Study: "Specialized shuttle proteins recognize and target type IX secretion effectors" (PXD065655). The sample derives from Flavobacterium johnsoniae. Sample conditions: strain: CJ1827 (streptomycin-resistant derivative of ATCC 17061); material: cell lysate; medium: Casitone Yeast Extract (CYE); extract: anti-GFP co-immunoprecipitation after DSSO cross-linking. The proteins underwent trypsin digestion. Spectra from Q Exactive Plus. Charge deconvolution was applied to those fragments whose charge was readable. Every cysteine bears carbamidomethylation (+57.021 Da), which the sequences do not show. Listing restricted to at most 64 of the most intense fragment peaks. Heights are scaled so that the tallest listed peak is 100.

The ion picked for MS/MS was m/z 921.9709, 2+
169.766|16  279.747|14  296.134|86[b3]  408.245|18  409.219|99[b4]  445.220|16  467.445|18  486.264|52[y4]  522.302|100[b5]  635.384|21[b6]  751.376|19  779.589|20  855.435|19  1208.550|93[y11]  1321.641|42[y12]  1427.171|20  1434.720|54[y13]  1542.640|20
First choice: ASHILIGYEGSQTPNQK
Conf.: highly likely, 90%
Mods: none
Chemical formula: C80H127N23O27
Calculated monoisotopic mass: 1841.9272 Da
Observed mass: 1841.927 Da
Residues the ladder does not order: A1-H3, G7-T13, P14-K17